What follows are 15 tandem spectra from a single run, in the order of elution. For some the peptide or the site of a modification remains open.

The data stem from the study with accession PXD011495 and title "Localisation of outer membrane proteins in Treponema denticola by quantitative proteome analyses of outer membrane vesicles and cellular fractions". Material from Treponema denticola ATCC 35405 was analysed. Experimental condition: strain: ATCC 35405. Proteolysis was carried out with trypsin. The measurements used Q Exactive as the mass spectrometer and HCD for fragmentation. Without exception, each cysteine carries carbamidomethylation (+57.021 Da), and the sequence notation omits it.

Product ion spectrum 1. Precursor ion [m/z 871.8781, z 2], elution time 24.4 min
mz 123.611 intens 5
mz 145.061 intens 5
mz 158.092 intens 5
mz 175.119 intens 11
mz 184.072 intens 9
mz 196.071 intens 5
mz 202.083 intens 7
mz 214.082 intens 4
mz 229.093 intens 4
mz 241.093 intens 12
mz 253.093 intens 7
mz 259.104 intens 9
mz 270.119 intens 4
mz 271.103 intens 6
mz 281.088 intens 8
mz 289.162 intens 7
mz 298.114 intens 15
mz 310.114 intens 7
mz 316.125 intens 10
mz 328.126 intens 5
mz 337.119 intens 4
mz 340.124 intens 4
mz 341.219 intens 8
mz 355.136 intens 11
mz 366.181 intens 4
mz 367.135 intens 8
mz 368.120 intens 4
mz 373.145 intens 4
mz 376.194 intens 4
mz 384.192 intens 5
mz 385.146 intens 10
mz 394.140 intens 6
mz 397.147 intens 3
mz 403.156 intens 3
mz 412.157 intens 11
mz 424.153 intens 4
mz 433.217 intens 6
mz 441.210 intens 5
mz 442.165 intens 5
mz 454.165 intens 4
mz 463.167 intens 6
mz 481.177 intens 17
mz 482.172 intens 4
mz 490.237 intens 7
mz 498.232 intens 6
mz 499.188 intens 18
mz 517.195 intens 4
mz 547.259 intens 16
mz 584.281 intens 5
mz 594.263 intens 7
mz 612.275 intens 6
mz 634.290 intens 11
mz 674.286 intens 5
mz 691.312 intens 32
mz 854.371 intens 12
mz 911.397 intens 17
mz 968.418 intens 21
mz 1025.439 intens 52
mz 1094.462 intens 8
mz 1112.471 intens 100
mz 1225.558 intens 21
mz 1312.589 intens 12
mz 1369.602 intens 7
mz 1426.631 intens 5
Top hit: no reliable match

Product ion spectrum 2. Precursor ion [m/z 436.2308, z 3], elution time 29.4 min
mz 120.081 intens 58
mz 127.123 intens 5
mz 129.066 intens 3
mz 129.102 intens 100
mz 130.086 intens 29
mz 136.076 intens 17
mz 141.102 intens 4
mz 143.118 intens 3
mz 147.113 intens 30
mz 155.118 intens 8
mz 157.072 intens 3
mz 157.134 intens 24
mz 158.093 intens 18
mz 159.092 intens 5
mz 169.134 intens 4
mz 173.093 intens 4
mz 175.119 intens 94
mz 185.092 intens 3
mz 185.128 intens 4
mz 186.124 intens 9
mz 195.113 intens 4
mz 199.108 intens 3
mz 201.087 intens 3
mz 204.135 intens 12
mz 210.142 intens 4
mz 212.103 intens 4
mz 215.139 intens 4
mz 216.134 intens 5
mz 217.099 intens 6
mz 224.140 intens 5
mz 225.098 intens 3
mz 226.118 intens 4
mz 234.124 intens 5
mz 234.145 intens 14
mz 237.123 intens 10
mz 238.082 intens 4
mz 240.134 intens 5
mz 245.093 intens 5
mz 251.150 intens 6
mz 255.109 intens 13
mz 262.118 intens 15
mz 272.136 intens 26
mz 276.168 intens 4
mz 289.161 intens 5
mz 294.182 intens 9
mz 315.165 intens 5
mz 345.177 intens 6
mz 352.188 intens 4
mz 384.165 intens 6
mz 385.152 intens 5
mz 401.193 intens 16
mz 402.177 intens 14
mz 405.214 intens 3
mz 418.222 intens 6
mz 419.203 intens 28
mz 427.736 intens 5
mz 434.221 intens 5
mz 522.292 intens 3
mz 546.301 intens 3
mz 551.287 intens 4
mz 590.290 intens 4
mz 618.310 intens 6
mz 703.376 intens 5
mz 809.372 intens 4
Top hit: unassigned

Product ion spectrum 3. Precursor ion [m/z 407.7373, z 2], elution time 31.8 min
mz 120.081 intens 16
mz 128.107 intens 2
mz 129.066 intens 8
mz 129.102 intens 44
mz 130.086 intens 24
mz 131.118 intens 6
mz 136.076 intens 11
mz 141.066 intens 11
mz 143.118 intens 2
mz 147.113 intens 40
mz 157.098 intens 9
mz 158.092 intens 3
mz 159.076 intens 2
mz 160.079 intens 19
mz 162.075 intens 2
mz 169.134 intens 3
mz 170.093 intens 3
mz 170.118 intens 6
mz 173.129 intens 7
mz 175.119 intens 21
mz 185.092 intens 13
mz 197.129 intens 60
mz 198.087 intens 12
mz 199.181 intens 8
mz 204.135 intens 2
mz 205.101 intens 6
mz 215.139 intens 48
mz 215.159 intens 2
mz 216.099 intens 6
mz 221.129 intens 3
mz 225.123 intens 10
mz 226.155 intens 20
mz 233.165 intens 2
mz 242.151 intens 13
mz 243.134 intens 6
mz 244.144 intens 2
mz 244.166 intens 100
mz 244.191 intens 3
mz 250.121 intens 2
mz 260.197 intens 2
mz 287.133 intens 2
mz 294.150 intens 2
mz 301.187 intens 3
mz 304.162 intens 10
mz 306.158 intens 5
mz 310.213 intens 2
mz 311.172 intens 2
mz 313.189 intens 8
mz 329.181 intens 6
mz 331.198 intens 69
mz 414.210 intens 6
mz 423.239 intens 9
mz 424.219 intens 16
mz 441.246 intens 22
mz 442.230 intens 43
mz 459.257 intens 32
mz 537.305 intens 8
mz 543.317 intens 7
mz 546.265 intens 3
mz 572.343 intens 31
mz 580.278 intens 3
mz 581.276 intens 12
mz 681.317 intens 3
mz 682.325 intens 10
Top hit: ELIQSPK (prob. 90%)
Assigned peaks:
- y1, 147.113
- y2, 244.166
- y3, 331.198
- y4, 459.257
- y5, 572.343
- b2, 243.134
- y1-H2O, 129.102
- y1-NH3, 130.086
- y2-H2O, 226.155
- y3-H2O, 313.189
- y4-H2O, 441.246
- y4-NH3, 442.230
- y4-H2O²⁺, 221.129
- b2-H2O, 225.123
- a2, 215.139
- SP-CO internal, 157.098
- SP internal, 185.092
- QS-H2O internal, 198.087
- QS internal, 216.099
- IQ internal, 242.151
- IQS-H2O internal, 311.172
- IQS internal, 329.181

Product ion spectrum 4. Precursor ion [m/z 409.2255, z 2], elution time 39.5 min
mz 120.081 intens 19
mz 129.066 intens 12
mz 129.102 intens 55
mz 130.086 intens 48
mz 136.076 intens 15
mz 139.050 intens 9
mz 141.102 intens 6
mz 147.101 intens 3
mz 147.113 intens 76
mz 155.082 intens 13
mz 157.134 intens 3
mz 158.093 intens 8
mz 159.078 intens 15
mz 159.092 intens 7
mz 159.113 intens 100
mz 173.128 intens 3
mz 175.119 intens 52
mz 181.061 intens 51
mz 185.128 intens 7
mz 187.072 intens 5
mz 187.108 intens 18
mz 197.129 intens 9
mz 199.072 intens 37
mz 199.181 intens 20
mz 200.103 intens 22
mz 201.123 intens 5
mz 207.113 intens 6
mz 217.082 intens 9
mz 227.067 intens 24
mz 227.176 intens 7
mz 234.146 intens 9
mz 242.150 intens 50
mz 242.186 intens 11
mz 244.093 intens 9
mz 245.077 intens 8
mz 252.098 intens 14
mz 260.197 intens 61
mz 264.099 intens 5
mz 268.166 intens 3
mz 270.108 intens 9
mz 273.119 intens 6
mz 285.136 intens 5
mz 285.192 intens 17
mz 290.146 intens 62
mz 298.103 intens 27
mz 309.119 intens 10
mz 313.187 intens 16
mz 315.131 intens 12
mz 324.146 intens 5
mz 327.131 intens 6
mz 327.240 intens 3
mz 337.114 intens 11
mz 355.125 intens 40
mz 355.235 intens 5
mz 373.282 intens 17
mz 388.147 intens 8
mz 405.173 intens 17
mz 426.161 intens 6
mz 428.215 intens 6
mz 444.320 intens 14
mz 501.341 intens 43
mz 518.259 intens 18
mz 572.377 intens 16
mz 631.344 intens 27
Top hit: SVLLDDR (prob. 85%)
Assigned peaks:
- y1, 175.119
- y2, 290.146
- y3, 405.173
- y4, 518.259
- y5, 631.344
- b2, 187.108
- y1-NH3, 158.093
- y2-NH3, 273.119
- y3-NH3, 388.147
- a2, 159.113
Likely co-fragmented peptide: EDAGALLK, charge 2, m/z 408.73; its peaks: y1 147.113, b2 245.077, y2 260.197, y3 373.282, y4 444.320, y5 501.341, y6 572.377

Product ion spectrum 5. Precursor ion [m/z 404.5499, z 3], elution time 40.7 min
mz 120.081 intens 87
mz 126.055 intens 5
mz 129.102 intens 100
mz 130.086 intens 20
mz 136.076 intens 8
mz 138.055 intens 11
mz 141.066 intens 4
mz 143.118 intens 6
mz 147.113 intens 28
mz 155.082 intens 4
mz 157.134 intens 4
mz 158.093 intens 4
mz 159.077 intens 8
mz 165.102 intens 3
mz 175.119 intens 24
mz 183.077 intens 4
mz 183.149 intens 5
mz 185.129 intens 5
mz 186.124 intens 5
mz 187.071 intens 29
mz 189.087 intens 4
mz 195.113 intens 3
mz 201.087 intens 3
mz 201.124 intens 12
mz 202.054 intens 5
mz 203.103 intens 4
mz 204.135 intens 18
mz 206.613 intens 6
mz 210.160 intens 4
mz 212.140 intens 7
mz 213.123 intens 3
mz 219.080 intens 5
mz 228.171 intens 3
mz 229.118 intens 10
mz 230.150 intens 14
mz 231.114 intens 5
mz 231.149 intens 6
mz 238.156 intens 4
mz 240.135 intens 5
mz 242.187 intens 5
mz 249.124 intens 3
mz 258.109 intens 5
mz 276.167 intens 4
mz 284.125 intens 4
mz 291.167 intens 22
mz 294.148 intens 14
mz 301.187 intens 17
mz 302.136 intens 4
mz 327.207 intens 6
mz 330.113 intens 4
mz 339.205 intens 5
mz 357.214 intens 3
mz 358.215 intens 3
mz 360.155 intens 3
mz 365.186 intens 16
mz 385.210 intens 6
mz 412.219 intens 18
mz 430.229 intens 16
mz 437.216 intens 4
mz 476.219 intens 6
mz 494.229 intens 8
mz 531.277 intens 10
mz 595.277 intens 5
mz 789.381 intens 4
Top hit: IKVEFTEAM[Oxidation]K (prob. 95%)
Assigned peaks:
- y1, 147.113
- y2, 294.148
- y3, 365.186
- y4, 494.229
- y5, 595.277
- b2, 242.187
- y1-H2O, 129.102
- y1-NH3, 130.086
- y2-CH4SO, 230.150
- y3-CH4SO, 301.187
- y4-CH4SO, 430.229
- y4-H2O, 476.219
- y5-CH4SO, 531.277
- TEA-H2O internal, 284.125
- TEA internal, 302.136
- KVE-H2O internal, 339.205
- KVE internal, 357.214
- imm F, 120.081

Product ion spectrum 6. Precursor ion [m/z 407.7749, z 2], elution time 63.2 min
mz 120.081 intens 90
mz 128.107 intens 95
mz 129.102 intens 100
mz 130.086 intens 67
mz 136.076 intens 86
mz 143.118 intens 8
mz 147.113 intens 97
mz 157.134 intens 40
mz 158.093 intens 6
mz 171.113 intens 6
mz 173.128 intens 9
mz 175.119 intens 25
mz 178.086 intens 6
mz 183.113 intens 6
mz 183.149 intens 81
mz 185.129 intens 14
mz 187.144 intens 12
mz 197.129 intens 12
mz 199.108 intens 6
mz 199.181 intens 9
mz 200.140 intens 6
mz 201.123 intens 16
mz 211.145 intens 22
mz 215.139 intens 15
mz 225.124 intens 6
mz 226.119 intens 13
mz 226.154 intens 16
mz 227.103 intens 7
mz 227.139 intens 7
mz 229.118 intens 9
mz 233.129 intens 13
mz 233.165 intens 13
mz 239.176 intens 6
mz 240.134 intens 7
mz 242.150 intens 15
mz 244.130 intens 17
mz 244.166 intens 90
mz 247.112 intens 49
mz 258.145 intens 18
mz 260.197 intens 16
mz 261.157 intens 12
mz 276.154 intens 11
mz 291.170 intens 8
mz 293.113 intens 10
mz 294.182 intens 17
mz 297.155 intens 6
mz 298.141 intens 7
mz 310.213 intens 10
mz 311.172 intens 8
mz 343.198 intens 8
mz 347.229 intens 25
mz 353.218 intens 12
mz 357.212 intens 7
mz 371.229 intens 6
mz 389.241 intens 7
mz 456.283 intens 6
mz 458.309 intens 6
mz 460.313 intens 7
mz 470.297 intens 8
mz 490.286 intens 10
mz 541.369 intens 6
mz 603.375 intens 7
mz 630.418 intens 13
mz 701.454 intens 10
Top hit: LAGLISLK (prob. 95%)
Assigned peaks:
- y1, 147.113
- y2, 260.197
- y3, 347.229
- y4, 460.313
- y6, 630.418
- y7, 701.454
- b2, 185.129
- b3, 242.150
- y1-H2O, 129.102
- y1-NH3, 130.086
- a2, 157.134
- GLIS internal, 371.229

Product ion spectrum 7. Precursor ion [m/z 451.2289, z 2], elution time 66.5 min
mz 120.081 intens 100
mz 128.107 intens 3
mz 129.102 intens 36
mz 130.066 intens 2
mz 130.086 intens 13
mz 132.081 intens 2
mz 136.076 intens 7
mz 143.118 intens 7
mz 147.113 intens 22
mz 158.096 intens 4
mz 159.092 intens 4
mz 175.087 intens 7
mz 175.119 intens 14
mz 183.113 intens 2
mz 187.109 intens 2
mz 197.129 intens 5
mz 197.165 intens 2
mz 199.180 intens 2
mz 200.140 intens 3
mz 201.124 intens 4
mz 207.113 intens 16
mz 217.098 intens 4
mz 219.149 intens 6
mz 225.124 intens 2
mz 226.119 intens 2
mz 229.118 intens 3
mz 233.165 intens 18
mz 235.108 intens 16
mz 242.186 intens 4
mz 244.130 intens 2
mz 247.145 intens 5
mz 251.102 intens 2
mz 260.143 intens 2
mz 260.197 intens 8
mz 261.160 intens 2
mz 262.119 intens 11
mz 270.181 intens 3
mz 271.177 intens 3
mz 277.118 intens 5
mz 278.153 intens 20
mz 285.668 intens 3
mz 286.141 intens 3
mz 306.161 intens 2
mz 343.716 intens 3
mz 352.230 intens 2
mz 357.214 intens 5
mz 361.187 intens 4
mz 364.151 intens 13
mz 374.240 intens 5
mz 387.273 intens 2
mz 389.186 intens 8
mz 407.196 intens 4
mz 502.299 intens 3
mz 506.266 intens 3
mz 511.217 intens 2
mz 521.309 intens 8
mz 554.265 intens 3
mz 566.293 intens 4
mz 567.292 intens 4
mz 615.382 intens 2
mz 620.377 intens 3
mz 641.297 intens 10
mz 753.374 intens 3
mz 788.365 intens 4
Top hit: LFSFEMK (prob. 95%)
Assigned peaks:
- y1, 147.113
- y2, 278.153
- y3, 407.196
- y4, 554.265
- y5, 641.297
- y6, 788.365
- b2, 261.160
- y1-H2O, 129.102
- y1-NH3, 130.086
- y2-H2O, 260.143
- y3-H2O, 389.186
- a2, 233.165
- FS-CO internal, 207.113
- FS-H2O internal, 217.098
- FS internal, 235.108
- FE internal, 277.118
- SFE internal, 364.151
- FSFE internal, 511.217
- imm F, 120.081

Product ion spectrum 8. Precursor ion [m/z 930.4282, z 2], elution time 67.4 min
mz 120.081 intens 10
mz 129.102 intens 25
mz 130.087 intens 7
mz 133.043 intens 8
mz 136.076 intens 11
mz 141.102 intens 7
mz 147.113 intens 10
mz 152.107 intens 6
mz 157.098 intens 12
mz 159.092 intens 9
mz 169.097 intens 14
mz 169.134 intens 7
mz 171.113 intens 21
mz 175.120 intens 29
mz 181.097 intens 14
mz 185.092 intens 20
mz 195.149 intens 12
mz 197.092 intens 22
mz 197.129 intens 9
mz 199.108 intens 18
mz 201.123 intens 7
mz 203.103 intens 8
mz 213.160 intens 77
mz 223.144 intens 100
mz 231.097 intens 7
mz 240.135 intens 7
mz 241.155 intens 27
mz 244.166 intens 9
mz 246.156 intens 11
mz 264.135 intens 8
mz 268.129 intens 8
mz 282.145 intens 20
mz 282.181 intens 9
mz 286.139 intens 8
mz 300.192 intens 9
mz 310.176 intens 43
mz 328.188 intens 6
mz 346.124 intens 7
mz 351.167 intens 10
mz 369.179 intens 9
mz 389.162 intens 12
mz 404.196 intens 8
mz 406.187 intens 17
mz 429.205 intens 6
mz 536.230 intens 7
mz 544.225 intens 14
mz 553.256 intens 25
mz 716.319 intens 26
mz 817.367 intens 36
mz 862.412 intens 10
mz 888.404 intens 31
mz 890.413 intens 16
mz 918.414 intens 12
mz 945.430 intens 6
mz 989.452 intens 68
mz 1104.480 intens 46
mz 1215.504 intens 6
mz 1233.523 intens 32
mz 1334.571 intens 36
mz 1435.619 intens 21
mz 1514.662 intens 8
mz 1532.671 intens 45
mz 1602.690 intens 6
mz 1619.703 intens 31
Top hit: no confident match

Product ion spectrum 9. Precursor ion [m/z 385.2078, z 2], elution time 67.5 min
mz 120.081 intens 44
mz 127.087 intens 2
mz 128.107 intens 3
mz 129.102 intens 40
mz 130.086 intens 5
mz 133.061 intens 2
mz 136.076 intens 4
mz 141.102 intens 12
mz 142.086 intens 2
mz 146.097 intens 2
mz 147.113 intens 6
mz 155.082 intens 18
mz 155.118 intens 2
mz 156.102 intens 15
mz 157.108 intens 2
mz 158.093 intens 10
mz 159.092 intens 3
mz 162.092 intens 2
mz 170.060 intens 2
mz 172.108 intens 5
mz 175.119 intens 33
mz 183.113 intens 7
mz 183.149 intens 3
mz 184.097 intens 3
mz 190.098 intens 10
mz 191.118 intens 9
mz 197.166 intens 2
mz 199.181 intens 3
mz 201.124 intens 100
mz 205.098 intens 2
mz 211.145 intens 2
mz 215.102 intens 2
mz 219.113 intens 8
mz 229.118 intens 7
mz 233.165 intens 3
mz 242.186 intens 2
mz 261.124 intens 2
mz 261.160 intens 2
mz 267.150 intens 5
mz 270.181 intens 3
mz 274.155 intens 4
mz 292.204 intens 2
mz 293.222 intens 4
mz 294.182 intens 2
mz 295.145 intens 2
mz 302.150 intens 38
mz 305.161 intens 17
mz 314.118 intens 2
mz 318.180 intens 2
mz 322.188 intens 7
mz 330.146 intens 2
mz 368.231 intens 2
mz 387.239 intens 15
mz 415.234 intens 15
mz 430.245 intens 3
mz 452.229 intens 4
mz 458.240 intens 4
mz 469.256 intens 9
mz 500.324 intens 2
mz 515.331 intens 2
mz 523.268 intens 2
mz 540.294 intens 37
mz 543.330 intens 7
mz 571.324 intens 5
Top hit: not identified

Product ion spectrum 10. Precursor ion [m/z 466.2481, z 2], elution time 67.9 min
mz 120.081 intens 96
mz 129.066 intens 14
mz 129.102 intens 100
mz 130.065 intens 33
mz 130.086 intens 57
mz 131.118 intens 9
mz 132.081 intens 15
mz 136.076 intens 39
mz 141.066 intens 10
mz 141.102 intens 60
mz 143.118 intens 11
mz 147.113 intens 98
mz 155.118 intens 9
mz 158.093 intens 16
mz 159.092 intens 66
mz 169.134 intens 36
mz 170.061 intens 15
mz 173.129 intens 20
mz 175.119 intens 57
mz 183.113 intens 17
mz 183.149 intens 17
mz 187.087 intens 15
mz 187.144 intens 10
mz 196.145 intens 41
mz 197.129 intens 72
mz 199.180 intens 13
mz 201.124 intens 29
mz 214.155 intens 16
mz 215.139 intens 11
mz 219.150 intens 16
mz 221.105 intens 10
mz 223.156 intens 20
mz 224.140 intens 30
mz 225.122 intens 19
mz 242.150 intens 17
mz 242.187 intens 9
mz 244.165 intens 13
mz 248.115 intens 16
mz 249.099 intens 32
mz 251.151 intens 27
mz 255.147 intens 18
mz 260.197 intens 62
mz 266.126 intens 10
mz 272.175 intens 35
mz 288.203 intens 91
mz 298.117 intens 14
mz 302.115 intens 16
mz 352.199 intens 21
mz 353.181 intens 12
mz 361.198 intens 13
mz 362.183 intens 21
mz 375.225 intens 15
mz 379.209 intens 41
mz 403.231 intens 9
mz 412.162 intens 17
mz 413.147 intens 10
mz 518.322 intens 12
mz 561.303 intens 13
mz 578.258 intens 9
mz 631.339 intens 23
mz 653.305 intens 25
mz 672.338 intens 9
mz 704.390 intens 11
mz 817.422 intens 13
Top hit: unknown

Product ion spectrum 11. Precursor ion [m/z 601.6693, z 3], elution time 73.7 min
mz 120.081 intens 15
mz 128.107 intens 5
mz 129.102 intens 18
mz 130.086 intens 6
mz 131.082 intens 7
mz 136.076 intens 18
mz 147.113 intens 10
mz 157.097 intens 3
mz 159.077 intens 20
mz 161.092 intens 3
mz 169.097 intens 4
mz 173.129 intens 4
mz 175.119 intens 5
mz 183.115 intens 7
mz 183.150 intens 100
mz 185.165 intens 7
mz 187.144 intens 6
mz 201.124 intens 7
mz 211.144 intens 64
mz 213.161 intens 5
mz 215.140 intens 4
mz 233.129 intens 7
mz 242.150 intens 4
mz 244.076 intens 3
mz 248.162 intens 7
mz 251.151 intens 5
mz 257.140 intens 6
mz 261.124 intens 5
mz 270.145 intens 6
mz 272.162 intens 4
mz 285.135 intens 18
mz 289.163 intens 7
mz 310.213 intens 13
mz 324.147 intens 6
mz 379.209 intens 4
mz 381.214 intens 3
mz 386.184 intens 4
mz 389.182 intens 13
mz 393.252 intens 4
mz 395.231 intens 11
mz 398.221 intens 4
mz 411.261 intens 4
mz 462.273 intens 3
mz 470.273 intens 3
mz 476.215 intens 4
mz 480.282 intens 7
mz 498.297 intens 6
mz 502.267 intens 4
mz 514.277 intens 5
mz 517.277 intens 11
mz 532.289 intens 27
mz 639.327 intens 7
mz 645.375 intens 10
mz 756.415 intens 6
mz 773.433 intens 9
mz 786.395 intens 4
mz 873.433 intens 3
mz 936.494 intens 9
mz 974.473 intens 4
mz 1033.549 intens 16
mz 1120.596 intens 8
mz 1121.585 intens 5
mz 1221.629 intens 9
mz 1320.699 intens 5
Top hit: no reliable match

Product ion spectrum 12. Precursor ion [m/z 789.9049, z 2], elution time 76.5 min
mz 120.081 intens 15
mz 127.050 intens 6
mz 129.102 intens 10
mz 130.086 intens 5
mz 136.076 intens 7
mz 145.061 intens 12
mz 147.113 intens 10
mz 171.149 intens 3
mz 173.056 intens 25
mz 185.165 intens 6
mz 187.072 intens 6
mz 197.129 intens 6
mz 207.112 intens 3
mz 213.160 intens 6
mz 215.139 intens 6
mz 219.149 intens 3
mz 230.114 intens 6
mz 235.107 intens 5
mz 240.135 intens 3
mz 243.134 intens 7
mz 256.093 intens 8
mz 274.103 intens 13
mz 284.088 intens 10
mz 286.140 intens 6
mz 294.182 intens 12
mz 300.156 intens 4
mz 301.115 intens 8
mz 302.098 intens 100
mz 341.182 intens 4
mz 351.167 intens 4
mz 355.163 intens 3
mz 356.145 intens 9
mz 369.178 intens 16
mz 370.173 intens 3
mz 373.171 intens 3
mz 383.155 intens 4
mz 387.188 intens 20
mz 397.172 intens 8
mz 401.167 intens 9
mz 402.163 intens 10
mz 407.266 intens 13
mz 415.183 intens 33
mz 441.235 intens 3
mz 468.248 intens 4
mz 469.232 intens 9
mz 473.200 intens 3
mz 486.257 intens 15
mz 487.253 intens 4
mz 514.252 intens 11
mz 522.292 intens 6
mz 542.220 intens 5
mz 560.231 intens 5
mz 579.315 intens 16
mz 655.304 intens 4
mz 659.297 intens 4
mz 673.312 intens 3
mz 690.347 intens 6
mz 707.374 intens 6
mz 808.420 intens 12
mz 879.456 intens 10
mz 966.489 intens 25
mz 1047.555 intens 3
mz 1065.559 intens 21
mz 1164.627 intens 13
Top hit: unknown

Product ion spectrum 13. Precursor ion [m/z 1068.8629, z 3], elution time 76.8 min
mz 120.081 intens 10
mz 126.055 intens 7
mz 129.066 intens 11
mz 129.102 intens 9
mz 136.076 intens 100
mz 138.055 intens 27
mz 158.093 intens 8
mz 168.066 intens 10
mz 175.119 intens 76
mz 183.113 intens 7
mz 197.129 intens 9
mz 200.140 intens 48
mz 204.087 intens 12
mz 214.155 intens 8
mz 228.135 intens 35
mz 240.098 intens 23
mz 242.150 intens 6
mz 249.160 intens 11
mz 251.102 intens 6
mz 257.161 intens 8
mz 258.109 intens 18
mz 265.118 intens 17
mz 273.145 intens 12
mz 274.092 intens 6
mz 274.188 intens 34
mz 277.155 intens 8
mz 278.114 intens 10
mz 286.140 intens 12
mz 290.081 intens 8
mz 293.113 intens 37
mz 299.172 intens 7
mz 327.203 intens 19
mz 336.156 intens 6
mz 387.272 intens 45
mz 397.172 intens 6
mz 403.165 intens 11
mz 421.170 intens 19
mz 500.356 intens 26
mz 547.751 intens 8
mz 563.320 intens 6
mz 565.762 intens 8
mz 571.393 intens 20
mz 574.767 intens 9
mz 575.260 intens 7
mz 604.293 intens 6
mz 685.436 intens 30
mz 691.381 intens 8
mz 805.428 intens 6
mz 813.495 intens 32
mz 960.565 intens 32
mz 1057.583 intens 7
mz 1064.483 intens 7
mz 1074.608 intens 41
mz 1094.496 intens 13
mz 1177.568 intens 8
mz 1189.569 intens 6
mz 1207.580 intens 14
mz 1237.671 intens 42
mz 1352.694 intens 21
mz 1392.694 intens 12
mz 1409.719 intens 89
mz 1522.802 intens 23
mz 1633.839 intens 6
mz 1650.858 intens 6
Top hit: not identified

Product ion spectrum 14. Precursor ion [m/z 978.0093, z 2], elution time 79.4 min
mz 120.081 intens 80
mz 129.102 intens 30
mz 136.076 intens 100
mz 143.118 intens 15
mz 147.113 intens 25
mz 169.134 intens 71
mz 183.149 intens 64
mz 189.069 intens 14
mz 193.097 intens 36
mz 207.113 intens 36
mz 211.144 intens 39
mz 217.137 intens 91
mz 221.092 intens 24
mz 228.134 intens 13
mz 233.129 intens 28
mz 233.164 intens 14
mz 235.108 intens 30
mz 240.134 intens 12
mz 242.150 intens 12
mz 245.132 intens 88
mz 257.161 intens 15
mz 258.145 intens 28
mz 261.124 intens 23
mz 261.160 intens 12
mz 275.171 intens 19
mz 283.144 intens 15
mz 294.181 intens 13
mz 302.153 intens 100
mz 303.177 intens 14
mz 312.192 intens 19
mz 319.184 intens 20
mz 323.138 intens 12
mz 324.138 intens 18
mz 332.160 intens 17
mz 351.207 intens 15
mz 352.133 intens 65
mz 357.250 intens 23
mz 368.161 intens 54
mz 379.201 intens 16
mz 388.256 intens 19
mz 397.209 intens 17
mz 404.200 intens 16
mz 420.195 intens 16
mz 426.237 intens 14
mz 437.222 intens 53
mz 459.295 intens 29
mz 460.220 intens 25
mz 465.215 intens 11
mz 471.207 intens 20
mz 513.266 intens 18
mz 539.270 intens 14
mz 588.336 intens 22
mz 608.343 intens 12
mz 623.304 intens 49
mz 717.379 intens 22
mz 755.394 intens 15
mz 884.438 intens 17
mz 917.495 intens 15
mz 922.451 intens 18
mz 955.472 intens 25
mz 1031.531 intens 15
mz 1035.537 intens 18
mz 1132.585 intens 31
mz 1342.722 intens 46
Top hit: LMGYFPITNSLEEALQK as its M+1 isotope (prob. 90%)
Assigned peaks:
- y1, 147.113
- y2, 275.171
- y3, 388.256
- y4, 459.295
- y5, 588.336
- y6, 717.379
- y8, 917.495
- y9, 1031.531
- y10, 1132.585
- y12, 1342.722
- b2, 245.132
- b3, 302.153
- b4, 465.215
- y1-H2O, 129.102
- y2-H2O, 257.161
- y2-NH3, 258.145
- a2, 217.137
- a4, 437.222
- PIT-H2O internal, 294.181
- PIT internal, 312.192
- MGY internal, 352.133
- GYF internal, 368.161
- PITN internal, 426.237
- PITNS internal, 513.266
- imm F, 120.081
- imm Y, 136.076

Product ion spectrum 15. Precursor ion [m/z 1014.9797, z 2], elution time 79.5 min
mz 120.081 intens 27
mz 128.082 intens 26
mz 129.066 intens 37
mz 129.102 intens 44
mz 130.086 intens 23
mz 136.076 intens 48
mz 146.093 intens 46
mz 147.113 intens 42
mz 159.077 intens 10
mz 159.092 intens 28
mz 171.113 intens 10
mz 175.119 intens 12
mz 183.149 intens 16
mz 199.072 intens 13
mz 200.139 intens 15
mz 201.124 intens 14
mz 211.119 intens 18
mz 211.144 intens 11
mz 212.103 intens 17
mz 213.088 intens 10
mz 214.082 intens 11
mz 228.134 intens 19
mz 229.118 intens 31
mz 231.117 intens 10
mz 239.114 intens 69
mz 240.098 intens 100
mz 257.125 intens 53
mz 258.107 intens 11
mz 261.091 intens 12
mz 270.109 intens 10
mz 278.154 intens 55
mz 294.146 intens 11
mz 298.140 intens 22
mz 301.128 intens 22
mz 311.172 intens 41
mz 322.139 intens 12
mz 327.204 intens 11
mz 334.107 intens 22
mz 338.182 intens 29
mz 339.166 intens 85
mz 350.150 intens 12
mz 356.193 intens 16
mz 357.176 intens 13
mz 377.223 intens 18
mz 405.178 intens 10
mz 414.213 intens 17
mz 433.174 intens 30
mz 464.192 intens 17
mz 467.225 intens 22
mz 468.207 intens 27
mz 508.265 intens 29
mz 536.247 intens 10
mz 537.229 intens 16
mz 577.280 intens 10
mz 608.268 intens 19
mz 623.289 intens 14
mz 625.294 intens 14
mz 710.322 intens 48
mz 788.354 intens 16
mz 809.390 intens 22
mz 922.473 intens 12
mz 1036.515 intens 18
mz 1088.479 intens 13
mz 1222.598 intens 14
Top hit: no reliable match